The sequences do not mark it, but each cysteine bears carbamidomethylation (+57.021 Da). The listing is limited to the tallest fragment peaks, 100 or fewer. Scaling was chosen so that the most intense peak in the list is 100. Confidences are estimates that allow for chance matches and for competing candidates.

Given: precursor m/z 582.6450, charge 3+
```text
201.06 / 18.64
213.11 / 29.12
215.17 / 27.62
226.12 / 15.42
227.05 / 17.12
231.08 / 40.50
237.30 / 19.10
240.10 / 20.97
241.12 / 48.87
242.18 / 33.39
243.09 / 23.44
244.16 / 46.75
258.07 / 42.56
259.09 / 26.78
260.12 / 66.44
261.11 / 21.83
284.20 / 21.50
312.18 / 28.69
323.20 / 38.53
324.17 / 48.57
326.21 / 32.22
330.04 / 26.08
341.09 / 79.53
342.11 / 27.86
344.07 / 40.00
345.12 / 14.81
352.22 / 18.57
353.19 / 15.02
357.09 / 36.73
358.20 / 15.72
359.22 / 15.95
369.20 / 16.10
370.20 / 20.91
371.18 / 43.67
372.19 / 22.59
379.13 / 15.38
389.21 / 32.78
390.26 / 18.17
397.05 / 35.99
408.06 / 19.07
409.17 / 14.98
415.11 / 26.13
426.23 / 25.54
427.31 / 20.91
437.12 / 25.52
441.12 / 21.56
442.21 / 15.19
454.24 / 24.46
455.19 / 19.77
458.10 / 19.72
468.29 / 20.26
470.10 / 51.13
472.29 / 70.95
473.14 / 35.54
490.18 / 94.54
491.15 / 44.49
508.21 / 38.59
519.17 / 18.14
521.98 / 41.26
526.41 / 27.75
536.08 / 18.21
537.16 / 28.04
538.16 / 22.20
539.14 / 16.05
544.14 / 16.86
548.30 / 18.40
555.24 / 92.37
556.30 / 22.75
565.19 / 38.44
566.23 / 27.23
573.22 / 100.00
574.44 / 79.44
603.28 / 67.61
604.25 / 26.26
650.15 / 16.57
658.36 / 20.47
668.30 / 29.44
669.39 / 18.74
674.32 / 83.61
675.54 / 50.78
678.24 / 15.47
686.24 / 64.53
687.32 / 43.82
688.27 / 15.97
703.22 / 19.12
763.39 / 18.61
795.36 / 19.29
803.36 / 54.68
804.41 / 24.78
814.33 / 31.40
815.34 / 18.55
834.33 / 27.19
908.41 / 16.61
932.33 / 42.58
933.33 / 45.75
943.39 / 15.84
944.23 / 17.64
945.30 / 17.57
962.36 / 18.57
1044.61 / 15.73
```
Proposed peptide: KDIDTLQEEAITEIK
Assignment confidence: very high
Mods: none; Mass error: +2.1 ppm; Bonds covered: 11 of 14; Protein's organism: Bacillus subtilis; Measured neutral mass: 1744.913 Da; Residues whose order the peaks leave open: K1-D2, D4-T5, I14-K15
Fragment matches: 573.22 b5, 490.18 y4, 555.24 b5-H2O, 674.32 y6, 472.29 b8++ or b4, 603.28 y5, 260.12 y2, 686.24 b6, 803.36 y7, 244.16 b2, 932.33 y8, 357.09 b3, 389.21 y3, 814.33 b7, 668.30 b6-H2O, 537.16 b9++, 604.25 y5 isotope, 804.41 y7 isotope, 556.30 b5-H2O isotope, 815.34 b7 isotope, 227.05 b2-NH3, 943.39 b8

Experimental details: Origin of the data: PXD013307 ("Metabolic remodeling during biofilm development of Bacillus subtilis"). The sample was prepared from Bacillus subtilis subsp. subtilis NCIB 3610 = ATCC 6051 = DSM 10. For digestion, trypsin was used. How were the ions fragmented? By HCD. Fragment masses are of low resolution, good to about 0.5 m/z.